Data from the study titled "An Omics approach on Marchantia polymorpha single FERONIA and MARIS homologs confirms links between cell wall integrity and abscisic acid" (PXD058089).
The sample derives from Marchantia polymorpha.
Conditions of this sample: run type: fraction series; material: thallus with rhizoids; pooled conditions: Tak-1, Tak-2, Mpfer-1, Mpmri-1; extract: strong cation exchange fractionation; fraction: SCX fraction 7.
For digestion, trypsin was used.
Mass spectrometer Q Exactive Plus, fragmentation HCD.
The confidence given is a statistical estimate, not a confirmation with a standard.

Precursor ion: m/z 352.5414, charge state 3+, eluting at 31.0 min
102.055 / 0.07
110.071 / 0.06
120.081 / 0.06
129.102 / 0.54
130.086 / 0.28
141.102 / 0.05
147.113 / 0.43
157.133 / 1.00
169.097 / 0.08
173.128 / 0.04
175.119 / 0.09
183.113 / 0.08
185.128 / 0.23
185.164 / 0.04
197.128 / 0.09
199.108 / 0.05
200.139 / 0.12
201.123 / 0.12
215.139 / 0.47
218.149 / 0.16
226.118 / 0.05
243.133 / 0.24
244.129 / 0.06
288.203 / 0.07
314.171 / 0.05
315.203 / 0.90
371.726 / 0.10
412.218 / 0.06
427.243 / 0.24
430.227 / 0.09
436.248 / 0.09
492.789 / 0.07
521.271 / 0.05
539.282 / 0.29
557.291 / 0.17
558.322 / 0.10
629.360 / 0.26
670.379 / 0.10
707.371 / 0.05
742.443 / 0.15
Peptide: ALELAKDPAK, 99%
Monoisotopic mass: 1054.6023 Da
Precursor error: +0.1 ppm
Backbone bonds with an ion: 9 of 9
From protein: dynamin GTPase (AXG93_1838s1110, A0A176WGT2)
Location: 419-428
Species: Marchantia polymorpha
Precursor neutral mass: 1054.602 Da
Order taken from the database: none
Fragment assignments: y1 = 147.11; y2 = 218.15; y3 = 315.20; y4 = 430.23; y5 = 558.32; y6 = 629.36; y7 = 742.44; y7^2 = 371.73; y8^2 = 436.25; y9^2 = 492.79; b2 = 185.13; b3 = 314.17; y1-H2O = 129.10; y1-NH3 = 130.09; y2-H2O = 200.14; y2-NH3 = 201.12; y4-H2O = 412.22; y8-H2O^2 = 427.24; a2 = 157.13; internal PA-CO = 141.10; internal PA = 169.10; internal LE-CO = 215.14; internal LE = 243.13; internal KD = 244.13; imm. E = 102.06